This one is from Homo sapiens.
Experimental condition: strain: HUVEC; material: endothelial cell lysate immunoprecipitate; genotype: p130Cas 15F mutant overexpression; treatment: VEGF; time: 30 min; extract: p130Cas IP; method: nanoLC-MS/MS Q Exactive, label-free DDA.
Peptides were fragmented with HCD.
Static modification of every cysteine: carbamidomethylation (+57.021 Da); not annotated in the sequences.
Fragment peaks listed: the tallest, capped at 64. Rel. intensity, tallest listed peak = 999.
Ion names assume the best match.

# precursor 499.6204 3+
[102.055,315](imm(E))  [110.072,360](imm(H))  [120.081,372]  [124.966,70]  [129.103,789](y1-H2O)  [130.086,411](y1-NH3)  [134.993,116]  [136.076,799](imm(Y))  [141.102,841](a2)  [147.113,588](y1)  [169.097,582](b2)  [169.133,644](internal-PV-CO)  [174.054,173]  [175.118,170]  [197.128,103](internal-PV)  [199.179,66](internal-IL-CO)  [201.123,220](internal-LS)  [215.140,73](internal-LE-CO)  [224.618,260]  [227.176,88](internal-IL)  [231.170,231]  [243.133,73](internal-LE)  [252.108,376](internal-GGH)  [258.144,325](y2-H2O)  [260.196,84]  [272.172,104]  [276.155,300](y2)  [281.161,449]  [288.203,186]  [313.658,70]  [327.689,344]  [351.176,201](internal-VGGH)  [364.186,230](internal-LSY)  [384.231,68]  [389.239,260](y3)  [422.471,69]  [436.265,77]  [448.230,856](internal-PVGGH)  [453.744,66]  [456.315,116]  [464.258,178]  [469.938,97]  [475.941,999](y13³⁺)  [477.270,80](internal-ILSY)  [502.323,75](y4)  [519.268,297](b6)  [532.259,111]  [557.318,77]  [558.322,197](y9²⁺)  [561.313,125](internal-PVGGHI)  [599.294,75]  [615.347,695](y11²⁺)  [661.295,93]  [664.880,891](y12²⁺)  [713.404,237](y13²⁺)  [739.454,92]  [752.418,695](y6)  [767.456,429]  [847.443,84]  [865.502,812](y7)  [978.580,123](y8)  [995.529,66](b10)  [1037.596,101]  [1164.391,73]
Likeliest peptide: APVGGHILSYLLEK
Est. probability: 99%
Modifications: none
Chemical formula: C70H113N17O19
Bonds covered: 11 of 13
Protein match: Unconventional myosin-Ic (MYO1C, O00159)
Taxon: Homo sapiens
Precursor neutral mass: 1495.839 Da
Order not fixed by the main ion series: S9-Y10